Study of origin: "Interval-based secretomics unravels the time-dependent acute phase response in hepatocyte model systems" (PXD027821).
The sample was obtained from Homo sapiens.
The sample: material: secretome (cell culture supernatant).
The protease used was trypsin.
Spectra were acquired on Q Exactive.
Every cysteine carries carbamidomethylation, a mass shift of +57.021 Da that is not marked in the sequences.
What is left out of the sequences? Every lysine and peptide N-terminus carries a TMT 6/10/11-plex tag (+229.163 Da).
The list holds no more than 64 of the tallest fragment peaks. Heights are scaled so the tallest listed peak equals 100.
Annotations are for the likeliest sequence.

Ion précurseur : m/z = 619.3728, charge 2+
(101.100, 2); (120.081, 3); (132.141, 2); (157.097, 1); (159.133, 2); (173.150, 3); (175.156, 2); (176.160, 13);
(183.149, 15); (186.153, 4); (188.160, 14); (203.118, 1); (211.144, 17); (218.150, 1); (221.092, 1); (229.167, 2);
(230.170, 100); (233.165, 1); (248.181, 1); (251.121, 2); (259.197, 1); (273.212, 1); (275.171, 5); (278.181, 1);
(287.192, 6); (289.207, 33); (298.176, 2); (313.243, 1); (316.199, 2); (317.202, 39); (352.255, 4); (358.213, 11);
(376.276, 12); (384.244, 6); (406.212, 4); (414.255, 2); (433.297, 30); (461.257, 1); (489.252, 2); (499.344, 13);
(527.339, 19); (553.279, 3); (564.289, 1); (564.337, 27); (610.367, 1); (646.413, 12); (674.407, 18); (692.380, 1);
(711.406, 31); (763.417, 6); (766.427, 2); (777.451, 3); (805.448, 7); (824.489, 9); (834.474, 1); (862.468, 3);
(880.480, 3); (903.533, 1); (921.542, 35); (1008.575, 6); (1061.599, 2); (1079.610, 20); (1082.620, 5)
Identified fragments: 376.276 -> y_1 +K | 433.297 -> y_2 +G | 564.337 -> y_3 +M | 711.406 -> y_4 +F | 824.489 -> y_5 +L | 921.542 -> y_6 +P | 317.202 -> b_1 +S | 414.255 -> b_2 +P | 527.339 -> b_3 +L | 674.407 -> b_4 +F | 805.448 -> b_5 +M | 862.468 -> b_6 +G | 289.207 -> a_1 | 499.344 -> a_3 | 646.413 -> a_4 | 777.451 -> a_5 | 834.474 -> a_6 | 610.367 -> p-H2O++ | 183.149 -> internal PL-CO | 211.144 -> internal PL | 358.213 -> internal PLF | 489.252 -> internal PLFM | 120.081 -> imm F | 230.170 -> cleaved tag
Putative peptide: SPLFMGK
Confidence: 99%
PTMs: only the fixed ones | Formula: C52[13C]8H98N10[15N]2O13S | Precursor error: +0.4 ppm | Share of listed intensity explained: 76% | Neutral mass: 1236.731 Da